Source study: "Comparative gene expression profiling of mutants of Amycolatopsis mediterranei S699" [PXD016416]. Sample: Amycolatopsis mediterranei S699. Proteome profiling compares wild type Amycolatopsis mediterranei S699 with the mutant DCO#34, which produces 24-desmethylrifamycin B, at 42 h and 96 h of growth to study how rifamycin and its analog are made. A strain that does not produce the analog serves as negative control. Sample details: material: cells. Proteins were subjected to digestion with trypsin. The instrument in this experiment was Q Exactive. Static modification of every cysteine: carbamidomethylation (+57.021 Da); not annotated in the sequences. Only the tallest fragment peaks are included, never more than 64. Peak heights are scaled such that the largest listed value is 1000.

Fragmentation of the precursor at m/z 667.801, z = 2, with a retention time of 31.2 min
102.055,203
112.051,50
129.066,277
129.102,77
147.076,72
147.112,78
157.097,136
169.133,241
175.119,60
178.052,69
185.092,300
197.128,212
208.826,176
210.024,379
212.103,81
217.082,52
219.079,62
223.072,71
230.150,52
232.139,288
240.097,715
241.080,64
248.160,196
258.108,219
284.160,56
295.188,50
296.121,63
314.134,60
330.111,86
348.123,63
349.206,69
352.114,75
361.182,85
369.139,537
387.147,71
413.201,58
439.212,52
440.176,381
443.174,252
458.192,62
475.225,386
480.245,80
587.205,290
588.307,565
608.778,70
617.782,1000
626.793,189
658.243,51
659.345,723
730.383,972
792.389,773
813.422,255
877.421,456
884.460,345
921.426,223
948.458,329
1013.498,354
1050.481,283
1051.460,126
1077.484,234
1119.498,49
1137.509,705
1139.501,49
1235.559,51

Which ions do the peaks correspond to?
175.12 = y1 +R, 232.14 = y2 +G, 361.18 = y3 +E, 475.23 = y4 +N, 588.31 = y5 +L, 659.35 = y6 +A, 730.38 = y7 +A, 877.42 = y8 +M(ox), 439.21 = y8^2+, 948.46 = y9 +A, 1077.48 = y10 +E, 258.11 = b2 +EQ, 387.15 = b3 +E, 458.19 = b4 +A, 813.42 = y8-64, 884.46 = y9-64, 1013.50 = y10-64, 240.10 = b2-18, 241.08 = b2-17, 369.14 = b3-18, 440.18 = b4-18, 587.21 = b5-18, 658.24 = b6-18, 102.06 = a1, 219.08 = AM(ox) internal, 330.11 = EAM(ox)-18 internal, 348.12 = EAM(ox) internal

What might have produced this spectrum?
EQEAM(ox)AALNEGR
Match confidence: 0.99
Probably co-isolated: VPSEEPNTMTTK, 2+, precursor 667.32. Ions: 147.11 = y1, 197.13 = b2, 248.16 = y2, 284.16 = b3, 349.21 = y3, 413.20 = b4, 480.25 = y4, 792.39 = y7, 921.43 = y8, 1050.48 = y9, 1137.51 = y10